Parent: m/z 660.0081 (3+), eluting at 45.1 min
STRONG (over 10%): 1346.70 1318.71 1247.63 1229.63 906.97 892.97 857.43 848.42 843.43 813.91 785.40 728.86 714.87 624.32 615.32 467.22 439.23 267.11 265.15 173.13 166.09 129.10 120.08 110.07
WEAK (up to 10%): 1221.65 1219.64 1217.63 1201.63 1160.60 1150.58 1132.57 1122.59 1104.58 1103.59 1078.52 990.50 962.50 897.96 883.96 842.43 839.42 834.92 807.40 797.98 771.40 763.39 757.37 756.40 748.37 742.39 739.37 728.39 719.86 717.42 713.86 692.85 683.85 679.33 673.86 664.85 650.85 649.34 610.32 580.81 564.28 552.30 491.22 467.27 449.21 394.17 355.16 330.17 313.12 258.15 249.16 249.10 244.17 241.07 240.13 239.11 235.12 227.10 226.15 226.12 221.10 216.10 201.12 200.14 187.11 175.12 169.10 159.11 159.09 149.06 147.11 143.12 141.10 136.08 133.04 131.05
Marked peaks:
* 166.09 = y1 +F
* 265.15 = y2 +V
* 756.40 = y14 2+
* 201.12 = b2 +TV
* 330.17 = b3 +E
* 467.22 = b4 +H
* 564.28 = b5 +P
* 679.33 = b12 2+
* 728.86 = b13 2+ +V
* 785.40 = b14 2+ +I
* 813.91 = b15 2+ +G
* 857.43 = b16 2+ +S
* 906.97 = b17 2+ +V
* 449.21 = b4-H2O
* 719.86 = b13-H2O 2+
* 848.42 = b16-H2O 2+
* 897.96 = b17-H2O 2+
* 173.13 = a2
* 439.23 = a4
* 159.11 = int. SV-CO
* 169.10 = int. SV-H2O
* 187.11 = int. SV
* 227.10 = int. PE
* 235.12 = int. HP
* 239.11 = int. EH-CO
* 240.13 = int. IGS-H2O
* 249.10 = int. EH-H2O
* 258.15 = int. IGS
* 267.11 = int. EH
* 355.16 = int. PEQ
* 110.07 = Imm-H
* 120.08 = Imm-F
Best candidate: TVEHPPEQERPGVIGSVF [99%]
Mods: none
Chemical formula: C88H136N24O28
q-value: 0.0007
Termini: one end was not made by the enzyme
Stretches of unproven order: T1-V2, P6-G12

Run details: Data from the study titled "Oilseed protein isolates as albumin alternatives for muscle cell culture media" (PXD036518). Sample details: organism: Brassica napus; material: rapeseed protein isolate; extract: alkaline extraction, acid precipitation, soluble at pH 7.2, ultrafiltration 3 kDa. Cleavage enzyme: trypsin. Note that the data were acquired on Orbitrap Exploris 480 with HCD fragmentation.